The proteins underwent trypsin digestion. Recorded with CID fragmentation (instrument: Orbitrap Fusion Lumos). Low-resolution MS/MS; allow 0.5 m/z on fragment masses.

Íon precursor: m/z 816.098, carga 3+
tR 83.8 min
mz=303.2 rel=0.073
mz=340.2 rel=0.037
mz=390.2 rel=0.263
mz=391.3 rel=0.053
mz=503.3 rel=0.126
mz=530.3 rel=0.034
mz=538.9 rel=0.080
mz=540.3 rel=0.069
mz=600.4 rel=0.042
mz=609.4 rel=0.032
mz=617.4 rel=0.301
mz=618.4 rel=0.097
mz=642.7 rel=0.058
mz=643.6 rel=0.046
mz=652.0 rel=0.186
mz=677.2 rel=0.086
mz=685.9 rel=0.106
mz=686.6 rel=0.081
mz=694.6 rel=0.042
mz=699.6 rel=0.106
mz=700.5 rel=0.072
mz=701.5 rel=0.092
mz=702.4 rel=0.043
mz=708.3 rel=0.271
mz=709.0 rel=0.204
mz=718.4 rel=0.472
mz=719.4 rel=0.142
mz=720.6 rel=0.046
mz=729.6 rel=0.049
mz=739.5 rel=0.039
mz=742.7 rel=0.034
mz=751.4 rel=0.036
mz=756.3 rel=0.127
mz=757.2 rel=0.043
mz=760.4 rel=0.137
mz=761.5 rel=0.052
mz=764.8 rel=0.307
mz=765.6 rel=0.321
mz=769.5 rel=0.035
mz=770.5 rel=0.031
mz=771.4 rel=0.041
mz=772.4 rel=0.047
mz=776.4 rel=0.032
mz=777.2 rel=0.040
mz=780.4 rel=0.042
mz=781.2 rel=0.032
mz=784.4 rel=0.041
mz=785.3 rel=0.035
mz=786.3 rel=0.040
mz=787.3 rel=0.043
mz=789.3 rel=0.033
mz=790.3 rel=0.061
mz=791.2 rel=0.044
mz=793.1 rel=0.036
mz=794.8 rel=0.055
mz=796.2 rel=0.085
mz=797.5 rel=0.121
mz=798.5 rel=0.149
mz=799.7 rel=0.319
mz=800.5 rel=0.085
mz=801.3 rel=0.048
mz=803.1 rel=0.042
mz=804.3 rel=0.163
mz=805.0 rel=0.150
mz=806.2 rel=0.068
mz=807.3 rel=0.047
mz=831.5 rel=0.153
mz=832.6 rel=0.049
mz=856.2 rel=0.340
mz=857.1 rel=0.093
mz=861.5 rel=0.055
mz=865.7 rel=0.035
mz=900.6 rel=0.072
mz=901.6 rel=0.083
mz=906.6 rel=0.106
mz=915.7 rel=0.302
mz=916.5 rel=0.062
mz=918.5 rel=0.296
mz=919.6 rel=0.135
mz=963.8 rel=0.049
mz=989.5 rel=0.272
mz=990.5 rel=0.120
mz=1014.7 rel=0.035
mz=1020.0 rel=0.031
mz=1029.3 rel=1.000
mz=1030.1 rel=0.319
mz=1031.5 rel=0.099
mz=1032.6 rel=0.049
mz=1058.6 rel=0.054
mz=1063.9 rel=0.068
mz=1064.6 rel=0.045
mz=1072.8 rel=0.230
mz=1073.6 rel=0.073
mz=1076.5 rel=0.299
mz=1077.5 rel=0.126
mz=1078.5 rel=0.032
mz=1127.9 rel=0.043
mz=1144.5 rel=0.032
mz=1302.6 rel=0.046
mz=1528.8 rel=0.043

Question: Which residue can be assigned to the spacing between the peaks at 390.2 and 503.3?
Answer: The residue mass of leucine or isoleucine (L/I) is 113.1, which matches the gap of 113.1.

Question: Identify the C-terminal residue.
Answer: Arginine, written R.

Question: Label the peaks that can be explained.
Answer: y2 (303.2); y3 (390.2); y4 (503.3); y5 (617.4); y6 (718.4); y7 (831.5); y8 (918.5); y9 (1031.5); y12^2 (685.9); y13^2 (729.6); b2 (530.3); b4 (760.4); b5 (861.5); b6 (989.5); b7 (1076.5); b9 (1302.6); b9^2 (652.0); b10^2 (708.3); b11 (1528.8); b11^2 (764.8); b14^2 (915.7); b16^2 (1029.3); b17^2 (1072.8); y5-NH3 (600.4); y8-H2O (900.6); y8-NH3 (901.6); b7-H2O (1058.6); b10-H2O^2 (699.6); b12-H2O^2 (799.7); b13-H2O^2 (856.2); b14-H2O^2 (906.6); y3 isotope (391.3); y5 isotope (618.4); y6 isotope (719.4); b4 isotope (761.5); y7 isotope (832.6); y8 isotope (919.6); b6 isotope (990.5); y9 isotope (1032.6); b7 isotope (1077.5)

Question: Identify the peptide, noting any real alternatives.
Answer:
- [TMT6plex]-WNTETQSPELLSLTNLSQR (confidence 0.99)